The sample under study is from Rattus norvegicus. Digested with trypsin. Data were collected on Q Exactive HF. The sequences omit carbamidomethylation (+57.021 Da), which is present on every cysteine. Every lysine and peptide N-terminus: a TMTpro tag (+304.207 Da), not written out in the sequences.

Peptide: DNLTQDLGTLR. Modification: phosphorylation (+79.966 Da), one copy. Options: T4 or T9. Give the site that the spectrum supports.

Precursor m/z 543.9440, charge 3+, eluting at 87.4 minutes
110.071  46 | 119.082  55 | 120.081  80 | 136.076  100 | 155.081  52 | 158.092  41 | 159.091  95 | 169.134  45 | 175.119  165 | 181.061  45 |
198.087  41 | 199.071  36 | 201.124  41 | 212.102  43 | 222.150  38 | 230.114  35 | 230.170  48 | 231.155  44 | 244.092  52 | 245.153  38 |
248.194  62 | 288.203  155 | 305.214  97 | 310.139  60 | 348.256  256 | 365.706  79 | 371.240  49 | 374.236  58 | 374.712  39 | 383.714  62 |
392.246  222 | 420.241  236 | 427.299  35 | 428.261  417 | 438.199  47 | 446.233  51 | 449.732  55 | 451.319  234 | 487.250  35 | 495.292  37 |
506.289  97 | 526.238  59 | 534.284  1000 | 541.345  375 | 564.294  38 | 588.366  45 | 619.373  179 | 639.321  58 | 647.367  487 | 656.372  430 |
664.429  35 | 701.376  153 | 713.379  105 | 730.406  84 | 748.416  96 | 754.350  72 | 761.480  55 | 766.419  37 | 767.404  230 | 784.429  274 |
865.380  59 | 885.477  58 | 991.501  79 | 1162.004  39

The evidence from b4 at 748.416, y6 at 754.350 and b6 at 991.501 fits T9 and not T4. Assigned site T9: DNLTQDLGT[Phospho]LR.

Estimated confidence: 0.99
Matched peaks: y1 +R at 175.119; y2 +L at 288.203; y4 +GT[Phospho] at 526.238; y5 +L at 639.321; y6 +D at 754.350; b1 +D at 420.241; b2 +N at 534.284; b3 +L at 647.367; b4 +T at 748.416; b6 +QD at 991.501; y1-NH3 at 158.092; y3-H3PO4 at 371.240; y4-H3PO4 at 428.261; y5-H3PO4 at 541.345; y6-H3PO4 at 656.372; y7-H3PO4 at 784.429; y7-NH3 at 865.380; y8-H3PO4 at 885.477; b4-H2O at 730.406; a1 at 392.246; a2 at 506.289; a3 at 619.373; TQ-H2O internal at 212.102; TQ internal at 230.114; QD internal at 244.092; whole tag at 305.214